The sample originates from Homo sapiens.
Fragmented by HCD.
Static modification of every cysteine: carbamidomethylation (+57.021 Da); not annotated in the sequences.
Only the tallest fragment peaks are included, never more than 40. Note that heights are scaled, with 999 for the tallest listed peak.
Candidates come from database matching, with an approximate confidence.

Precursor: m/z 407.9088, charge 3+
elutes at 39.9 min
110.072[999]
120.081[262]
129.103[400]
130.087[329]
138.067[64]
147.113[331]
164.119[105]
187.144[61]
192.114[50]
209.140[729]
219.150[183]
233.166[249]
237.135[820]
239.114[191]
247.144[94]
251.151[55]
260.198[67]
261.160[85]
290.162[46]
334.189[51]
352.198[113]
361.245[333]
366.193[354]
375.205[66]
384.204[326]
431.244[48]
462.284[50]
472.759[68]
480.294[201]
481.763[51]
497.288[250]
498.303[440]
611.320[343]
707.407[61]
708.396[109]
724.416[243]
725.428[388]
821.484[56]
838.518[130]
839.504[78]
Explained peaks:
y_1: 147.113
y_2: 260.198
y_3: 361.245
y_4: 498.303
y_6: 725.428
y_7: 838.518
b_2: 237.135
b_3: 384.204
b_4: 497.288
b_6: 724.416
b_7(2+): 431.244
b_8(2+): 481.763
y_1-18: 129.103
y_1-17: 130.087
y_4-18: 480.294
y_7-17: 821.484
b_3-18: 366.193
b_8-18(2+): 472.759
a_2: 209.140
internal VF-28: 219.150
internal FL-28: 233.166
internal HT: 239.114
internal VF: 247.144
internal LH: 251.151
internal FL: 261.160
internal LHT-18: 334.189
internal LHT: 352.198
internal FLN: 375.205
immonium H: 110.072
immonium F: 120.081
Best hit: HVFLNLHTLK (very high)
Modified residues: none | Molecular formula: C58H92N16O13 | Theoretical neutral mass: 1220.7030 Da | Bonds covered: 7 of 9 | Protein match: Ubiquitin carboxyl-terminal hydrolase 39 (USP39, Q53GS9) | Protein positions: 162-171 | Neutral mass: 1220.705 Da